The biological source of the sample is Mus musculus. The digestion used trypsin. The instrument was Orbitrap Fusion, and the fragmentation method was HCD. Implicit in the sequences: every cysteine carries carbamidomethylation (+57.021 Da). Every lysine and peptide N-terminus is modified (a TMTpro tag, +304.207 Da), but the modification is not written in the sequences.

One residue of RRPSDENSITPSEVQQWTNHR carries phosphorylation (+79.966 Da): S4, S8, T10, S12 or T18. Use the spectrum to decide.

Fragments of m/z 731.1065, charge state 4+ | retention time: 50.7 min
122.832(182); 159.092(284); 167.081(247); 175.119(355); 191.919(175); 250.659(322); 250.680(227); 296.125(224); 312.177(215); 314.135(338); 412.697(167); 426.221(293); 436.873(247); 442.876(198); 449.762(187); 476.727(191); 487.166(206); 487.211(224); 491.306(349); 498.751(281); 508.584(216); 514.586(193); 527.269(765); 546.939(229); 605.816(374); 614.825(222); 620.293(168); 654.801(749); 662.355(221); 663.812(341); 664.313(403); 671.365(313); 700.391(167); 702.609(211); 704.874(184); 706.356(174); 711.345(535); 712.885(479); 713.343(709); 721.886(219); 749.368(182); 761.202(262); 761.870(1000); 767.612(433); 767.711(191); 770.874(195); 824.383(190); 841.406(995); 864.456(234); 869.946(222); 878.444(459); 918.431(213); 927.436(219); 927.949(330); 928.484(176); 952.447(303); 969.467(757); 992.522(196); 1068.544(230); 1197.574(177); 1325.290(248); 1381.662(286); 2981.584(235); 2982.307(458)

The evidence from b5^2 at 498.751 and b7^2 at 620.293 fits S4 and not S8. What is seen for b8^3 at 442.876, b5^2 at 498.751 and b8^2 at 663.812 fits S4 and does not fit T10. Fits S4, not S12: b5^2 at 498.751, b8^2 at 663.812 and y11 at 1381.662. RRPS[Phospho]DENSITPSEVQQWTNHR, with S4 as the site.

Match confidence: 99%
Peak annotations:
y1: 175.119
y2: 312.177
y3: 426.221
y4: 527.269
y5: 713.343
y6: 841.406
y7: 969.467
y9: 1197.574
y11: 1381.662
b5^2: 498.751
b7^2: 620.293
b8^2: 663.812
b8^3: 442.876
b10^2: 770.874
b13^2: 927.436
y6-17: 824.383
y6-17^2: 412.697
y7-17: 952.447
y7-17^2: 476.727
b5-98^2: 449.762
b8-98^2: 614.825
b8-18^2: 654.801
b9-98^2: 671.365
b9-18^2: 711.345
b10-98^2: 721.886
b10-18^2: 761.870
b13-98^2: 878.444
b13-18^2: 918.431
int PSE-18: 296.125
int PSE: 314.135
imm(W): 159.092
b8^2 M+1: 664.313